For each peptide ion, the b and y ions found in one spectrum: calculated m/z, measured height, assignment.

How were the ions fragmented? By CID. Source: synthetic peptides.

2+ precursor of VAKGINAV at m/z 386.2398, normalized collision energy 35
118.086	17 <y1>
171.113	22 <b2>
189.123	15 <y2>
235.160	2 <b5²⁺>
292.182	4 <b6²⁺>
299.208	9 <b3>
301.187	3 <y6²⁺>
303.166	12 <y3>
327.700	75 <b7²⁺>
336.706	100 <y7²⁺>
356.229	9 <b4>
469.313	25 <b5>
473.272	5 <y5>
583.356	20 <b6>
601.367	39 <y6>
654.393	69 <b7>
672.404	15 <y7>

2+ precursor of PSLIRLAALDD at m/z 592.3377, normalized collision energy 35
185.092	4 <b2>
249.072	17 <y2>
284.184	1 <b5²⁺>
298.176	3 <b3>
340.726	2 <b6²⁺>
362.156	10 <y3>
376.245	5 <b7²⁺>
387.211	1 <y7²⁺>
411.260	15 <b4>
433.193	15 <y4>
443.753	2 <y8²⁺>
468.305	23 <b9²⁺>
500.295	5 <y9²⁺>
504.230	10 <y5>
525.819	100 <b10²⁺>
543.811	6 <y10²⁺>
567.361	13 <b5>
617.314	4 <y6>
680.445	8 <b6>
751.482	43 <b7>
773.415	14 <y7>
822.520	33 <b8>
886.499	11 <y8>
935.604	27 <b9>
999.583	8 <y9>
1050.631	1 <b10>
1086.615	3 <y10>

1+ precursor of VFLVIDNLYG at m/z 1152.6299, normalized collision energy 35
360.228	1 <b3>
459.297	3 <b4>
572.381	7 <b5>
687.408	4 <b6>
694.341	4 <y6>
793.409	3 <y7>
801.451	21 <b7>
906.493	7 <y8>
914.535	92 <b8>
1077.598	100 <b9>

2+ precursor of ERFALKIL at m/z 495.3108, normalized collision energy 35
245.186	11 <y2>
373.281	6 <y3>
429.763	100 <b7²⁺>
486.365	16 <y4>
504.257	2 <b4>
617.341	19 <b5>
745.436	37 <b6>
858.520	1 <b7>

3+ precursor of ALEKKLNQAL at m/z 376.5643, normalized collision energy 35
132.102	5 <y1>
185.128	5 <b2>
463.277	12 <b8²⁺>
472.282	28 <y8²⁺>
498.795	100 <b9²⁺>
528.824	3 <y9²⁺>
683.445	2 <b6>